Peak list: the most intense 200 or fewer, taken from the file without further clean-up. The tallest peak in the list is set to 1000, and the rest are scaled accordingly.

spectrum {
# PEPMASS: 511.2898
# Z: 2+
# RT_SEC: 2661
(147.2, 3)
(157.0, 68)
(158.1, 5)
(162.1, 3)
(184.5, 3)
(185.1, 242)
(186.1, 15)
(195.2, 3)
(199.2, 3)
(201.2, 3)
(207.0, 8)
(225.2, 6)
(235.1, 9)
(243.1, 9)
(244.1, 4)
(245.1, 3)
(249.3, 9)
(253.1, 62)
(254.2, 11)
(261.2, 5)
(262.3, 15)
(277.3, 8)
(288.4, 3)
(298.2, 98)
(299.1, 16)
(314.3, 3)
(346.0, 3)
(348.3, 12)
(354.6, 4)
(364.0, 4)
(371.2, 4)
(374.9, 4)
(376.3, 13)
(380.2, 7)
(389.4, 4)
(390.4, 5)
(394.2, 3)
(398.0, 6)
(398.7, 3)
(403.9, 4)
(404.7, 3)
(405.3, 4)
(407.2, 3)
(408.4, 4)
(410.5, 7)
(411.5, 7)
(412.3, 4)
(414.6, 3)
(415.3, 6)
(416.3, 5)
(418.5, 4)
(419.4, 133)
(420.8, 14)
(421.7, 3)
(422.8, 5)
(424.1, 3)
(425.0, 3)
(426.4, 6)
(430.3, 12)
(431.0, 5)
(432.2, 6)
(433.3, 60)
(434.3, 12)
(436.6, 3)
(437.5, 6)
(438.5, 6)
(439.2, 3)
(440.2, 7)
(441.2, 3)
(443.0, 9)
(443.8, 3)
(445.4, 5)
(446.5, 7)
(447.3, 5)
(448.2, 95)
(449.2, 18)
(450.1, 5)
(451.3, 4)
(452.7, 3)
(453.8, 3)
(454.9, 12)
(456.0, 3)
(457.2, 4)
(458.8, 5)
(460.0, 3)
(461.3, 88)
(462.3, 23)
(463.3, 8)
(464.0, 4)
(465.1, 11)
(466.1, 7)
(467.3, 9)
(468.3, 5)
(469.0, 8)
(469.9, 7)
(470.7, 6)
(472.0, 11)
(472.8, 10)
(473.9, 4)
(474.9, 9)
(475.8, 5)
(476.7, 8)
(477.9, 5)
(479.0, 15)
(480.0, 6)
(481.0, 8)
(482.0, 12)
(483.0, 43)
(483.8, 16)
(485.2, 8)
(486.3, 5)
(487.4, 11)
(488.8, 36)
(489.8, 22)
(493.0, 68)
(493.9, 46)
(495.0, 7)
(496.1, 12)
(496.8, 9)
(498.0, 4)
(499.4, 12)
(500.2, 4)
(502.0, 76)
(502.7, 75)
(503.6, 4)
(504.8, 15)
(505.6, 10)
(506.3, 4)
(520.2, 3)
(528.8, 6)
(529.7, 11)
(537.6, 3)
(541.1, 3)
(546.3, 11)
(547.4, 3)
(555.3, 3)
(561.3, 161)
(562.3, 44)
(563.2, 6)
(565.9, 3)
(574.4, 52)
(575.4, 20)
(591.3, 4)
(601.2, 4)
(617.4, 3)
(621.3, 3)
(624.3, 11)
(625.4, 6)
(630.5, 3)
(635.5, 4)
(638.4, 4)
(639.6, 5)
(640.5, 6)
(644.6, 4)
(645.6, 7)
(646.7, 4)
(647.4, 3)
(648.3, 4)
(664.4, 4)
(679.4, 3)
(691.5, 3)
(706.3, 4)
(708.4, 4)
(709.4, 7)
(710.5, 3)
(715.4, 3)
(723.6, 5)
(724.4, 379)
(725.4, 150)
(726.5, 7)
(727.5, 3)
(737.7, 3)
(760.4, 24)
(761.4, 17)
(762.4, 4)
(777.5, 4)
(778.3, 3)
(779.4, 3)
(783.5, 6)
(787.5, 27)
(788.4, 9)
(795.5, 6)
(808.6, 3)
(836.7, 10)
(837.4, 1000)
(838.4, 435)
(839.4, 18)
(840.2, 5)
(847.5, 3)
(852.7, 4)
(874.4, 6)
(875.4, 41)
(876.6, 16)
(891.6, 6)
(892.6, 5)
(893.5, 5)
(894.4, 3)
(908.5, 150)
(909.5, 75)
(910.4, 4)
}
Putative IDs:
- IALYIWDK (confidence 99%)
PTMs: none
Mass error: +0.6 ppm
Bond coverage: 7 of 7
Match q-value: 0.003
Annotated peaks: 448.2 is y3, 561.3 is y4, 724.4 is y5, 837.4 is y6, 419.4 is y6++, 908.5 is y7, 185.1 is b2, 298.2 is b3, 461.3 is b4, 574.4 is b5, 760.4 is b6, 875.4 is b7, 157.0 is a2, 433.3 is a4, 449.2 is y3 iso1, 462.3 is b4 iso1, 562.3 is y4 iso1, 575.4 is b5 iso1, 725.4 is y5 iso1, 838.4 is y6 iso1, 876.6 is b7 iso1, 909.5 is y7 iso1

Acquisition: Conditions of this sample: run type: standard; material: synthetic tryptic peptide pool. Mass spectrometer Orbitrap Fusion ETD, fragmentation CID. Fragment m/z values are accurate only to about 0.5. Sample: chemically synthesised peptides.